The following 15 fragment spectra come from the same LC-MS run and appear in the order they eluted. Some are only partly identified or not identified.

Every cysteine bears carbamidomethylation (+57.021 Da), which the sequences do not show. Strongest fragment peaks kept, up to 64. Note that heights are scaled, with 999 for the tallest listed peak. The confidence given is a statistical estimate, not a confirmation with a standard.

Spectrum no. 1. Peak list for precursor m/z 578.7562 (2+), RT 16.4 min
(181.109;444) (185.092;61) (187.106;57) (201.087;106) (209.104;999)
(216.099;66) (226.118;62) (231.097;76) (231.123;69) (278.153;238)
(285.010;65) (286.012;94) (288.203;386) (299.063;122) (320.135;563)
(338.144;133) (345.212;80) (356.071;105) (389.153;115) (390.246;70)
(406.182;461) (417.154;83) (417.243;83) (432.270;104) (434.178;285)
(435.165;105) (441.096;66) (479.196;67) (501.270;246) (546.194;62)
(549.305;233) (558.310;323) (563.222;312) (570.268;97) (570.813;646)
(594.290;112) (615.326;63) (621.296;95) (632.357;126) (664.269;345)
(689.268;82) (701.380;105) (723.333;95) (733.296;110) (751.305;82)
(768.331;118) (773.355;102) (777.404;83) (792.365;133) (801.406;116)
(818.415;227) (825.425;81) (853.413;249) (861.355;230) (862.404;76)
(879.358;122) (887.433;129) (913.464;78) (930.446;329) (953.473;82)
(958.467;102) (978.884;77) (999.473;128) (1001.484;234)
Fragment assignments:
278.153 y(2)
406.182 a(4)
417.154 b(4)-NH3
434.178 b(4)
546.194 b(5)-NH3
563.222 b(5)
594.290 y(5)
664.269 b(6)
723.333 y(6)
733.296 b(7)-H2O
751.305 b(7)
861.355 b(8)-H2O
879.358 b(8)
First choice: [Gln->pyro-Glu]-QANHETSQMK
Reliability: 98%
Alternative assignments: nothing close
Calculated mass: 1155.4979 Da
Mass error: -0.0 ppm
Share of listed intensity explained: 23%
Observed mass: 1155.498 Da

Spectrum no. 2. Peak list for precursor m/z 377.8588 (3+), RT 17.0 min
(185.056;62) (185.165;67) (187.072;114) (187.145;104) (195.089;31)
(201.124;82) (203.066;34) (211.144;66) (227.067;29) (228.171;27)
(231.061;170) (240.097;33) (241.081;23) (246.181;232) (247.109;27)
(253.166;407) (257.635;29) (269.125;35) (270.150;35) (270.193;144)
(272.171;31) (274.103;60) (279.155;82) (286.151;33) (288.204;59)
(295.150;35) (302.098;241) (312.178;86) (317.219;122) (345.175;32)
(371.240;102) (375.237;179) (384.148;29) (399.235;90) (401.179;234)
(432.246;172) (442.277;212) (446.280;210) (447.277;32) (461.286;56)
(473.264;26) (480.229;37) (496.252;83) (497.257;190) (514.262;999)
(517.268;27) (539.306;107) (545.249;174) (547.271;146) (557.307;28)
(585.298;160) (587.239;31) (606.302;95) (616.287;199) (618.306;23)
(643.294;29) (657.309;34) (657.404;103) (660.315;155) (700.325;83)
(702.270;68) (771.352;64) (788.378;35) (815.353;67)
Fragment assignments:
187.072 internal-DA
203.066 internal-DD-CO
228.171 y(2)-H2O
231.061 internal-DD
246.181 y(2)
253.166 b(2)-NH3
257.635 b(4)^2
270.193 b(2)
286.151 internal-RE
302.098 internal-DAD
317.219 y(3)
371.240 a(3)
399.235 b(3)
401.179 internal-RED
432.246 y(4)
496.252 b(4)-H2O
514.262 b(4)
547.271 y(5)
557.307 a(5)
585.298 b(5)
618.306 y(6)
700.325 b(6)
815.353 b(7)
First choice: LREDADDAVK
Reliability: 99%
Alternative assignments: nothing close
Calculated mass: 1130.5568 Da
Mass error: -1.9 ppm
Share of listed intensity explained: 55%
Observed mass: 1130.555 Da

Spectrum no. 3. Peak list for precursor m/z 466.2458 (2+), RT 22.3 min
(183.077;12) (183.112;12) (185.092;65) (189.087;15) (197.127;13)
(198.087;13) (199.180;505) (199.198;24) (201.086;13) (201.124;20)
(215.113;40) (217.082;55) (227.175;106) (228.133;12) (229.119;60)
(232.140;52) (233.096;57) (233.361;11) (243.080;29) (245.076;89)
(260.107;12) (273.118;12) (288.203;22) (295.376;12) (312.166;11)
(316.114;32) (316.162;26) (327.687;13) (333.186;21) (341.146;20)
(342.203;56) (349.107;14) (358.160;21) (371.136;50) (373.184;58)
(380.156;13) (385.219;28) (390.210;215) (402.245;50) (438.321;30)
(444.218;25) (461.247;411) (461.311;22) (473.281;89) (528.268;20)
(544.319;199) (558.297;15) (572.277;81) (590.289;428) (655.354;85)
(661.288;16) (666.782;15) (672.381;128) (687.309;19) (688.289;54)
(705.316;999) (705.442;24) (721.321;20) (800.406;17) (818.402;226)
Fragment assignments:
183.077 internal-EA-H2O
199.180 a(2)
201.086 internal-EA
201.124 internal-LD-CO
215.113 y(2)-NH3
217.082 internal-DE-CO
227.175 b(2)
229.119 internal-LD
232.140 y(2)
245.076 internal-DE
316.114 internal-DEA
316.162 y(3)-NH3
333.186 y(3)
342.203 b(3)
358.160 internal-LDE
373.184 y(4)-NH3
390.210 y(4)
444.218 y(5)-NH3
461.247 y(5)
572.277 y(6)-H2O
590.289 y(6)
687.309 y(7)-H2O
688.289 y(7)-NH3
705.316 y(7)
818.402 y(8)
First choice: LLDEAGTGR
Reliability: 99%
Alternative assignments: nothing close
Calculated mass: 930.4771 Da
Mass error: -0.0 ppm
Share of listed intensity explained: 75%
Observed mass: 930.477 Da
Probably mixed in: EMQAANLR (2+), giving y(2) 288.203, y(3) 402.245, y(4) 473.281, y(5) 544.319, y(6) 672.381

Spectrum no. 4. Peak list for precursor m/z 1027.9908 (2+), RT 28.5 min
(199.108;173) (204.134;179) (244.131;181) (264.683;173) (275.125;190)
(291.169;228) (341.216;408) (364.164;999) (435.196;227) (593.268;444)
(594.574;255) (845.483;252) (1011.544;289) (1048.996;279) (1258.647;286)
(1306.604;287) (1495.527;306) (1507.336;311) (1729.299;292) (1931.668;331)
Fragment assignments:
199.108 b(2)
204.134 y(2)
364.164 y(3)
435.196 y(4)
593.268 y(6)
1306.604 y(13)
First choice: TPIHHYSGNNLDLGTACGK
Reliability: 90%
Alternative assignments: nothing close
Calculated mass: 2053.9640 Da
Mass error: +1.5 ppm
Share of listed intensity explained: 38%
Observed mass: 2053.967 Da

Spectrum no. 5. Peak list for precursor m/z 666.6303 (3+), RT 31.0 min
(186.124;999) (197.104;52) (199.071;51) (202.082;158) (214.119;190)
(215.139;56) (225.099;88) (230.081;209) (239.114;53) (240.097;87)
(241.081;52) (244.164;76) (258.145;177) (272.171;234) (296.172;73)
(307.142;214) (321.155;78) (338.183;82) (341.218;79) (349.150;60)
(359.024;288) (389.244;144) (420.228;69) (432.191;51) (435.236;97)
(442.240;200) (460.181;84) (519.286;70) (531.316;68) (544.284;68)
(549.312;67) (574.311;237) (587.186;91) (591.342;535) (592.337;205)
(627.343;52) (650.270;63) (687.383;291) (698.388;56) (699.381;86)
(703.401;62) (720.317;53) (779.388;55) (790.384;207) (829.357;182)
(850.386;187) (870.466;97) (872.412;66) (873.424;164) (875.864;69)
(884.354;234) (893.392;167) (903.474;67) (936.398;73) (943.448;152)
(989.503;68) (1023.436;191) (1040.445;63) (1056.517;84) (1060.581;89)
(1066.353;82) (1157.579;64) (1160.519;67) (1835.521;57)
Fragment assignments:
186.124 a(2)
214.119 b(2)
272.171 y(2)
296.172 y(4)^2
349.150 internal-SNF
574.311 y(4)-NH3
591.342 y(4)
936.398 y(7)-NH3
1023.436 y(8)-NH3
1040.445 y(8)
First choice: NVQSNFMHSSCDYRPR
Reliability: 90%
Alternative assignments: nothing close
Calculated mass: 1996.8632 Da
Mass error: +2.9 ppm
Share of listed intensity explained: 31%
Observed mass: 1996.869 Da

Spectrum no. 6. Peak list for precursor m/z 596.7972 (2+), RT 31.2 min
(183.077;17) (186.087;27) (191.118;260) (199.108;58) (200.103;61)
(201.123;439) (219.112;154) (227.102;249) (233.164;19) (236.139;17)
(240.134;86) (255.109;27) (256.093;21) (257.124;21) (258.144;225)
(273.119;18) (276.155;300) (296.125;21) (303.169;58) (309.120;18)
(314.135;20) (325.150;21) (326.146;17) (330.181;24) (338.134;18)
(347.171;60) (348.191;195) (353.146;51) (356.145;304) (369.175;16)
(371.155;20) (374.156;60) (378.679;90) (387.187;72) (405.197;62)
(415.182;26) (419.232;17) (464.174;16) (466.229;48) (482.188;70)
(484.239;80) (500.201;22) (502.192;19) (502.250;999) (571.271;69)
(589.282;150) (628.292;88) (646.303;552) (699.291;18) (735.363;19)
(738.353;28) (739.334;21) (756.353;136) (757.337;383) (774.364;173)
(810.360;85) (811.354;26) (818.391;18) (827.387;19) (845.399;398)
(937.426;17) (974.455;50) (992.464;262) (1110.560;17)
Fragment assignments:
186.087 internal-QG
191.118 internal-FA-CO
199.108 internal-PE-CO
200.103 internal-AQ
201.123 b(2)
219.112 internal-FA
227.102 internal-PE
255.109 internal-QGS-H2O
257.124 internal-AQG
258.144 y(2)-H2O
273.119 internal-QGS
276.155 y(2)
296.125 internal-SPE-H2O
314.135 internal-SPE
330.181 b(3)-H2O
338.134 internal-PEE-H2O
347.171 internal-FAQ
348.191 b(3)
356.145 internal-PEE
371.155 internal-GSPE
378.679 y(7)-H2O^2
387.187 y(3)-H2O
405.197 y(3)
419.232 b(4)
484.239 y(4)-H2O
502.250 y(4)
571.271 y(5)-H2O
589.282 y(5)
628.292 y(6)-H2O
646.303 y(6)
756.353 y(7)-H2O
757.337 y(7)-NH3
774.364 y(7)
827.387 y(8)-H2O
845.399 y(8)
974.455 y(9)-H2O
992.464 y(9)
First choice: SIFAQGSPEEK
Reliability: 99%
Alternative assignments: nothing close
Calculated mass: 1191.5772 Da
Mass error: +2.2 ppm
Share of listed intensity explained: 88%
Observed mass: 1191.580 Da

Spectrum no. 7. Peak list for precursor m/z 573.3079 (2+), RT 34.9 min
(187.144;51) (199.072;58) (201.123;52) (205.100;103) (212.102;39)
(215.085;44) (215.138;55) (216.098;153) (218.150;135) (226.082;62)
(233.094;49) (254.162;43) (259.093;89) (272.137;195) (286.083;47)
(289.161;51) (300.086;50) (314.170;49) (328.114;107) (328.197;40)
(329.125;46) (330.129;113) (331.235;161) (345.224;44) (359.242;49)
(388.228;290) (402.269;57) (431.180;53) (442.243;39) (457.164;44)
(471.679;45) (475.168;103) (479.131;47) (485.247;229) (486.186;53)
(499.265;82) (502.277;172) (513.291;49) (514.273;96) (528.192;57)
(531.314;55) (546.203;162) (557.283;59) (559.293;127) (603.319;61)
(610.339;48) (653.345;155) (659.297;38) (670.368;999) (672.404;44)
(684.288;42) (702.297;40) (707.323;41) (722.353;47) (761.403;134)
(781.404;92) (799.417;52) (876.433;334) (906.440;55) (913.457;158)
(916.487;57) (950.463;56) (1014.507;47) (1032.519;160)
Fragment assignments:
201.123 y(2)-NH3
218.150 y(2)
331.235 y(3)
402.269 y(4)
531.314 y(5)
761.403 y(7)
876.433 y(8)
1014.507 y(10)-H2O
1032.519 y(10)
First choice: IGVDTEEALAK
Reliability: 99%
Alternative assignments: nothing close
Calculated mass: 1144.5976 Da
Mass error: +3.2 ppm
Share of listed intensity explained: 18%
Observed mass: 1144.601 Da
Probably mixed in: MTNEPPMGLR (2+), giving b(2) 233.094, y(3) 345.224, y(6) 670.368, y(7) 799.417, y(8) 913.457

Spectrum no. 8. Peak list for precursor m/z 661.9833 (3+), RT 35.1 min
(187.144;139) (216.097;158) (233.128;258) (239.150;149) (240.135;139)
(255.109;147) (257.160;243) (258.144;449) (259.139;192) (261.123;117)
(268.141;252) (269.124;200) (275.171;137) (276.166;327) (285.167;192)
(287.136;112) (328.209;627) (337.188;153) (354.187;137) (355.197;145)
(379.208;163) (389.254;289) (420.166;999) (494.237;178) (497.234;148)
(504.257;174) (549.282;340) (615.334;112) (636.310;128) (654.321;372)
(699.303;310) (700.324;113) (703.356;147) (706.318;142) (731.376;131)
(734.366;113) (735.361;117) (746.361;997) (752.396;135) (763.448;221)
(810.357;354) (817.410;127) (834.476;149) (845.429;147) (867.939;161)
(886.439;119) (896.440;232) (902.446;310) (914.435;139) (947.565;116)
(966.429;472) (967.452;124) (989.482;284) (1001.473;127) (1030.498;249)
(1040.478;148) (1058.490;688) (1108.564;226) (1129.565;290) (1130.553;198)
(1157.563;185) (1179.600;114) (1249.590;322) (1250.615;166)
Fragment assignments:
259.139 a(3)
269.124 b(3)-H2O
276.166 y(2)
287.136 b(3)
389.254 y(3)
497.234 b(5)-H2O
504.257 internal-RPYS
549.282 y(4)
654.321 b(6)-NH3
703.356 y(12)-CH4SO^2
735.361 y(12)^2
746.361 y(6)-CH4SO
810.357 y(6)
845.429 y(7)-CH4SO
914.435 b(8)-NH3
989.482 y(9)-CH4SO
1001.473 b(9)-NH3
1058.490 b(10)-NH3
1157.563 b(11)-NH3
First choice: QGTLDRPYSGVM[Oxidation]NCLTR
Reliability: 90%
Alternative assignments: nothing close
Calculated mass: 1982.9302 Da
Mass error: -1.1 ppm
Share of listed intensity explained: 35%
Observed mass: 1982.928 Da

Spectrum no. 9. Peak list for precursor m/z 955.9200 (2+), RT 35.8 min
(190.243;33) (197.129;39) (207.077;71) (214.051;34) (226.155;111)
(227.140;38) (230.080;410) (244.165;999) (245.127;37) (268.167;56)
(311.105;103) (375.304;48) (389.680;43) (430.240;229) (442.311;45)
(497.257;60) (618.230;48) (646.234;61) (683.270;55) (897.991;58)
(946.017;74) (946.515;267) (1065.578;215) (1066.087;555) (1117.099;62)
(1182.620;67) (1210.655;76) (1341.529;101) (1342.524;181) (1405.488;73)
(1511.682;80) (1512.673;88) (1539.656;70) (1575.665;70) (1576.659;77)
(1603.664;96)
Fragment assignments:
226.155 y(2)-H2O
227.140 y(2)-NH3
244.165 y(2)
311.105 b(2)
442.311 y(4)
1603.664 b(13)-CH4SO
First choice: YM[Oxidation]SCCLM[Oxidation]YRGDVVPK
Reliability: 60%
Alternative assignments: nothing close
Observed mass: 1909.825 Da

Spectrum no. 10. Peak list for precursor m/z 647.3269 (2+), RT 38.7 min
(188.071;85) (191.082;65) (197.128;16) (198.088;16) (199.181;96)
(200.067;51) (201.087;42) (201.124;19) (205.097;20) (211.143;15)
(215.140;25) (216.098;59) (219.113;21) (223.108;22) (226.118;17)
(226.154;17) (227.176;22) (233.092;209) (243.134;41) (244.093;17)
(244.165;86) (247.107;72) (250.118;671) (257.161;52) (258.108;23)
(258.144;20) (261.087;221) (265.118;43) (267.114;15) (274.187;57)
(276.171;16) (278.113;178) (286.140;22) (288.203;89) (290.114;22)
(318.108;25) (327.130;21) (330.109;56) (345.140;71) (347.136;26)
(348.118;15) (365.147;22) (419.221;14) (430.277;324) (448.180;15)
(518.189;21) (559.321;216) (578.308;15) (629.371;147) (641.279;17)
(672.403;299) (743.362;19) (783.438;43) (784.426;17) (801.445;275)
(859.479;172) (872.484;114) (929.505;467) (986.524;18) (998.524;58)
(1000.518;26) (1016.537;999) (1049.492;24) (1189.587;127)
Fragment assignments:
198.088 internal-SGA-H2O
201.087 internal-AE
215.140 internal-EI-CO
216.098 internal-SGA
243.134 internal-EI
250.118 a(2)
257.161 y(2)-NH3
258.108 internal-GAE
261.087 b(2)-NH3
274.187 y(2)
278.113 b(2)
286.140 internal-EGV
345.140 internal-SGAE
347.136 b(3)-H2O
348.118 b(3)-NH3
365.147 b(3)
430.277 y(4)
559.321 y(5)
672.403 y(6)
783.438 y(7)-H2O
784.426 y(7)-NH3
801.445 y(7)
872.484 y(8)
929.505 y(9)
998.524 y(10)-H2O
1016.537 y(10)
First choice: NYSGAEIEGVVR
Reliability: 99%
Alternative assignments: nothing close
Calculated mass: 1292.6361 Da
Mass error: +2.4 ppm
Share of listed intensity explained: 71%
Observed mass: 1292.639 Da

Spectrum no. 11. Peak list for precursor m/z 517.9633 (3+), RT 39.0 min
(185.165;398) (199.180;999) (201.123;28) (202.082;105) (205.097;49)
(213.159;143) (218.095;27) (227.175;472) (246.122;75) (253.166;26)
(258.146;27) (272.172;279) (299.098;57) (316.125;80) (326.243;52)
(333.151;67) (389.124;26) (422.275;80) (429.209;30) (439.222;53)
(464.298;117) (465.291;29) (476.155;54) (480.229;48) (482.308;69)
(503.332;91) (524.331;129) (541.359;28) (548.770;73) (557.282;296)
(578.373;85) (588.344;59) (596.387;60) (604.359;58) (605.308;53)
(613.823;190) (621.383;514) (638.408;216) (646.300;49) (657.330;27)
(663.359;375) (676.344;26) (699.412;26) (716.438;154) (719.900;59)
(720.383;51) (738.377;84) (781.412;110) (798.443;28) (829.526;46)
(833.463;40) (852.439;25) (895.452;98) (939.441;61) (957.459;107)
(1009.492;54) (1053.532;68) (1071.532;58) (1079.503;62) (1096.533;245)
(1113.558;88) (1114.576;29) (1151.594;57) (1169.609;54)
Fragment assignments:
185.165 internal-IV-CO
199.180 a(2)
201.123 internal-IS
202.082 internal-SN
213.159 internal-IV
227.175 b(2)
316.125 internal-SNN
326.243 b(3)
389.124 internal-NNC
429.209 internal-ISNN
464.298 internal-PPIR
476.155 internal-SNNC
524.331 y(4)-NH3
541.359 y(4)
548.770 y(9)-NH3^2
557.282 y(9)^2
605.308 y(10)-NH3^2
613.823 y(10)^2
621.383 y(5)-NH3
638.408 y(5)
663.359 y(11)^2
719.900 y(12)^2
781.412 y(6)-NH3
798.443 y(6)
895.452 y(7)-NH3
1009.492 y(8)-NH3
1096.533 y(9)-NH3
1113.558 y(9)
First choice: LIVISNNCPPIRR
Reliability: 99%
Alternative assignments: nothing close
Calculated mass: 1550.8715 Da
Mass error: -2.2 ppm
Share of listed intensity explained: 69%
Observed mass: 1550.868 Da

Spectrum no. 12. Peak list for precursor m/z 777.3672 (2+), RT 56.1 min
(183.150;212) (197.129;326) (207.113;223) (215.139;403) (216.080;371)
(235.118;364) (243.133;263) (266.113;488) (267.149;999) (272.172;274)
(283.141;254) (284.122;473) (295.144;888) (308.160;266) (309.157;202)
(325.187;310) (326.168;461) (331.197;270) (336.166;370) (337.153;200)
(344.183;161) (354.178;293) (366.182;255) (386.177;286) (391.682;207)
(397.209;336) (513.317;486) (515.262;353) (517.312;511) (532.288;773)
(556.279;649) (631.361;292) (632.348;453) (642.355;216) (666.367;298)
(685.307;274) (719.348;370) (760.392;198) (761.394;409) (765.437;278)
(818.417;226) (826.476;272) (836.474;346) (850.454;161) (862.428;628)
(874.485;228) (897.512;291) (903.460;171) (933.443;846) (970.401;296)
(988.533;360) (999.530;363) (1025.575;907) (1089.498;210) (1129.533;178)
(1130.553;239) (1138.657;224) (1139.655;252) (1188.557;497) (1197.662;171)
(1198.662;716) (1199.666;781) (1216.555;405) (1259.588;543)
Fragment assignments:
267.149 a(2)
295.144 b(2)
308.160 y(6)-NH3^2
366.182 b(3)
517.312 y(5)
632.348 y(6)
862.428 y(8)
1188.557 y(10)
1259.588 y(11)
First choice: FFAYYTEDVVGSR
Reliability: 90%
Alternative assignments: nothing close
Calculated mass: 1552.7198 Da
Mass error: +0.0 ppm
Share of listed intensity explained: 21%
Observed mass: 1552.720 Da

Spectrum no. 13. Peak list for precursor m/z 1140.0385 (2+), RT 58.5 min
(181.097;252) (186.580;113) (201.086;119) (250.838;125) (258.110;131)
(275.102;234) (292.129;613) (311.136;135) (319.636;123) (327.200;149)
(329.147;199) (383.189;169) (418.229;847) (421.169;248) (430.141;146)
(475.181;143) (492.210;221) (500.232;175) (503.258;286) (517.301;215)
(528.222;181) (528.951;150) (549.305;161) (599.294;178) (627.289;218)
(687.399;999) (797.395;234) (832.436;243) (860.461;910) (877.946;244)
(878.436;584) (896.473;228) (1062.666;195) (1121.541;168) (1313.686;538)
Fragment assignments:
201.086 internal-EA
258.110 internal-QE
275.102 b(2)-NH3
292.129 b(2)
311.136 internal-QEA-H2O
327.200 internal-GLVG
329.147 internal-QEA
418.229 y(4)
421.169 b(3)
475.181 b(4)-NH3
492.210 b(4)
517.301 y(5)
528.222 internal-PCGNV
627.289 internal-PCGNVV
687.399 y(7)
1313.686 y(13)
First choice: YQEAVEDMPCGNVVGLVGVDK
Reliability: 90%
Alternative assignments: nothing close
Calculated mass: 2278.0610 Da
Mass error: +0.6 ppm
Share of listed intensity explained: 53%
Observed mass: 2278.062 Da

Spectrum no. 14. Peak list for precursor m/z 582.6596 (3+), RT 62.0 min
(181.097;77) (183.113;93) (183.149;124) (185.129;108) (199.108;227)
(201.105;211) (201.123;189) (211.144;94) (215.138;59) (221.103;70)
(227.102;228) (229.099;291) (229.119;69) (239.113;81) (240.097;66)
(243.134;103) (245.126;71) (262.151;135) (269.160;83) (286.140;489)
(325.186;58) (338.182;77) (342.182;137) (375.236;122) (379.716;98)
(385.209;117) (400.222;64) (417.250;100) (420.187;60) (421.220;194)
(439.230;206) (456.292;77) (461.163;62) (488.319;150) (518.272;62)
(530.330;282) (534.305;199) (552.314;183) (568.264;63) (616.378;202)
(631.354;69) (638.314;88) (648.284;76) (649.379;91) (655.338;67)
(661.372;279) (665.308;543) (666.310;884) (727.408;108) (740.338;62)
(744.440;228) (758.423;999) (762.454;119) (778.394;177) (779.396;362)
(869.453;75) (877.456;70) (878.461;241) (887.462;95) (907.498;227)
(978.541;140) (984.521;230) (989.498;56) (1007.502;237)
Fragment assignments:
183.113 b(2)-H2O
201.123 b(2)
325.186 b(6)^2
338.182 b(3)
342.182 internal-PMI
379.716 y(6)^2
400.222 y(3)-NH3
417.250 y(3)
421.220 b(4)-H2O
439.230 b(4)
530.330 y(4)
534.305 b(5)-H2O
552.314 b(5)
631.354 b(6)-H2O
661.372 y(5)
744.440 b(7)-H2O
758.423 y(6)
762.454 b(7)
869.453 y(7)-H2O
887.462 y(7)
984.521 y(8)
First choice: LSHTLPLPEPMILER
Reliability: 99%
Alternative assignments: nothing close
Calculated mass: 1744.9546 Da
Mass error: +1.4 ppm
Share of listed intensity explained: 36%
Observed mass: 1744.957 Da
Probably mixed in: GVEVLPMFDR (2+), giving b(3) 286.140, b(4) 385.209, y(5) 665.308, y(6) 778.394, y(7) 877.456

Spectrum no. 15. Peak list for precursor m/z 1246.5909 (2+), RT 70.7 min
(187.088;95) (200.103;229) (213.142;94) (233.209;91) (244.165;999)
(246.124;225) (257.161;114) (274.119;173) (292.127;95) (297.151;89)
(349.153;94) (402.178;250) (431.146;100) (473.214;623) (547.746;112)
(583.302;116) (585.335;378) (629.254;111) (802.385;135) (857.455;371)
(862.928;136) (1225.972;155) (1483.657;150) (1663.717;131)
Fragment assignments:
200.103 internal-QA
244.165 y(2)
246.124 a(2)
274.119 b(2)
292.127 internal-YQ
402.178 b(3)
473.214 b(4)
First choice: SWQAIYQEGTDHAIASFLDDPK
Reliability: 60%
Alternative assignments: nothing close
Observed mass: 2491.167 Da

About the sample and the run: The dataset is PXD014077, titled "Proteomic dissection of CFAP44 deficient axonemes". Derived from Leishmania mexicana MHOM/GT/2001/U1103. The sample: strain: MHOM/GT/2001/U1103 Cas9 T7; material: flagellar skeletons (axonemes) of promastigotes; genotype: parental (Cas9 T7); extract: detergent- and salt-insoluble flagellar skeleton fraction. The digesting enzyme was trypsin. Instrument used: Q Exactive. Fragmentation used: HCD.